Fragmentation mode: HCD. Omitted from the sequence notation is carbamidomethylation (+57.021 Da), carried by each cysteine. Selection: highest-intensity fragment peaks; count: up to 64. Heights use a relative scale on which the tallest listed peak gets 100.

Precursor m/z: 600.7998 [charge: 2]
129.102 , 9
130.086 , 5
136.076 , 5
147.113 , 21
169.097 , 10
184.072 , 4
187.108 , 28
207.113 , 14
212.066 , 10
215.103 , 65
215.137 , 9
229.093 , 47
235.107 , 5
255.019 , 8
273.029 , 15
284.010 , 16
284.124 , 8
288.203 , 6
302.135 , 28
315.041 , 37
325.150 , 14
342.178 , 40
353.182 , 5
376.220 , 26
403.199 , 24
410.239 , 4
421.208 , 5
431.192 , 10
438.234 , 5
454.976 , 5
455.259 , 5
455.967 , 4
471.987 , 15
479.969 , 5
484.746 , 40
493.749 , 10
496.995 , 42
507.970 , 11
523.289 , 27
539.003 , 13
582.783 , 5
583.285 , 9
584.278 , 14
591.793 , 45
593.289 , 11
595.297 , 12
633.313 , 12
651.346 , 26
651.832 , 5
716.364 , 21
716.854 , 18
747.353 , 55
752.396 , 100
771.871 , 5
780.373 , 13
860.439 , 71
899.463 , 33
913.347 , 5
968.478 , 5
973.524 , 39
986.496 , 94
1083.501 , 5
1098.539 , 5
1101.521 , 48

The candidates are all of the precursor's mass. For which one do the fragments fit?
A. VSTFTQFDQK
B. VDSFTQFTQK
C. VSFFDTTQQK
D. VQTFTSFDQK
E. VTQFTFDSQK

VDSFTQFTQK, candidate B.

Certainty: 99%
Assigned peaks: 129.102: y1-H2O, 130.086: y1-NH3, 147.113: y1, 187.108: a2, 207.113: int(SF-CO), 215.103: b2, 235.107: int(SF), 284.124: b3-H2O, 302.135: b3, 376.220: y3, 431.192: b4-H2O, 484.746: y8-H2O++, 493.749: y8++, 523.289: y4, 591.793: precursor-H2O++, 651.346: y5, 752.396: y6, 899.463: y7, 968.478: y8-H2O, 986.496: y8, 1101.521: y9